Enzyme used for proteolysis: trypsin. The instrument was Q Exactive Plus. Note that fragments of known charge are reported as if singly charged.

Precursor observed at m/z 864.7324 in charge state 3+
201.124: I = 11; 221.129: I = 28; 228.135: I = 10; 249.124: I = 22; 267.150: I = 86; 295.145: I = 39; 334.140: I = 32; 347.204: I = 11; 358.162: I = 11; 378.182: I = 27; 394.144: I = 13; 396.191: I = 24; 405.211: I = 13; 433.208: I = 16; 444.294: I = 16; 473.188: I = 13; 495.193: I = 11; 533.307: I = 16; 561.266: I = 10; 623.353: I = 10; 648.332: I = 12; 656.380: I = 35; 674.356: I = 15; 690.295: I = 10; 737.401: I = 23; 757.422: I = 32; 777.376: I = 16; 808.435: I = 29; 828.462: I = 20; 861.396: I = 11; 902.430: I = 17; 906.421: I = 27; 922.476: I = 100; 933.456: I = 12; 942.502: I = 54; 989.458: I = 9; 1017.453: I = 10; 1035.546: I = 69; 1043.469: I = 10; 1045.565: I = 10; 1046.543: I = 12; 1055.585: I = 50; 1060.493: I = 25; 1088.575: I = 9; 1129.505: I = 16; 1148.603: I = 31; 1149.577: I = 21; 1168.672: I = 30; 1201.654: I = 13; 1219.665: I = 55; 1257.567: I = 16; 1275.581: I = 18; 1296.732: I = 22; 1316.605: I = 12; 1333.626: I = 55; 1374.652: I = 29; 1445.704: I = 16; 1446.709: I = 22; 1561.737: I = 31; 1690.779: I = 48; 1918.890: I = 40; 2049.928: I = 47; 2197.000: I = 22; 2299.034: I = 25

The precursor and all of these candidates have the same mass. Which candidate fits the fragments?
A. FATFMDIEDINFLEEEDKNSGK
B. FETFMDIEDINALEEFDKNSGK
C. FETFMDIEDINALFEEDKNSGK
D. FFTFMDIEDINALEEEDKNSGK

Answer: D
The counts of b and y ions that match are 5 for A, 3 for B, 5 for C and 15 for D.

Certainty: 0.99
Labelled peaks: 267.15: a2 | 1333.63: y12 | 1690.78: y15 | 2049.93: y18 | 1918.89: y17 | 295.15: b2 | 1561.74: y14 | 378.18: b3-H2O | 906.42: y8 | 396.19: b3 | 2197.00: y19 | 1446.71: y13 | 902.43: y16++ | 777.38: y7 | 533.31: y5 | 394.14: FMD internal | 473.19: DIED internal | 405.21: y4 | 648.33: y6 | 1316.61: y12-NH3 | 358.16: DIE internal | 495.19: TFMD internal | 1017.45: y9-H2O